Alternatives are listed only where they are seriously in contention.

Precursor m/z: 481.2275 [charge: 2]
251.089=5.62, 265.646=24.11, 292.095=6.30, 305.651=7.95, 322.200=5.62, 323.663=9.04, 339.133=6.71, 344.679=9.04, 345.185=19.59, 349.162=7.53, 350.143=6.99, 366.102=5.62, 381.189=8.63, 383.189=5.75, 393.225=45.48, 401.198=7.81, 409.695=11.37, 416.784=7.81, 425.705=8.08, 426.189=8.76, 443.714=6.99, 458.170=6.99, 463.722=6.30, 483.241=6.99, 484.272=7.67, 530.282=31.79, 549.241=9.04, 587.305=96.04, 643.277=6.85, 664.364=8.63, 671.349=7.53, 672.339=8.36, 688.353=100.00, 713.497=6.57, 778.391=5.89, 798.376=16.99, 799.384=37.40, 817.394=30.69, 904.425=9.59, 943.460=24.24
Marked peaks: 393.225 (y3) | 530.282 (y4) | 265.646 (y4++) | 587.305 (y5) | 688.353 (y6) | 344.679 (y6++) | 817.394 (y7) | 904.425 (y8) | 799.384 (y7-H2O) | 443.714 (y8-H2O++)
Peptide: GSETGHAFR (near certain)
Mods: none | Formula: C40H60N14O14 | Mass error: -0.9 ppm | Share of listed intensity explained: 60% | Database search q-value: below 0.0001 | Protein match: Fumarate hydratase class I (fumB, Q57DG1) | Position in protein: 258-266 | Taxon: Brucella abortus | Measured neutral mass: 960.440 Da

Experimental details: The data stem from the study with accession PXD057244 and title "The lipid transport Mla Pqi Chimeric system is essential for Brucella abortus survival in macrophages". Sampled organism(s): Brucella abortus. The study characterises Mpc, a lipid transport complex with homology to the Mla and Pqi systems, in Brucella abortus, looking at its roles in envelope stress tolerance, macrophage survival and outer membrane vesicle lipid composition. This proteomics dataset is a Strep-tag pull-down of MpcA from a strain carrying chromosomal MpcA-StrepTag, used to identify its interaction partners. Experimental condition: material: cell lysate; extract: Strep-tag affinity pull-down of MpcA (MagStrep XT beads). Cleavage enzyme: trypsin. Spectrometer: timsTOF Pro.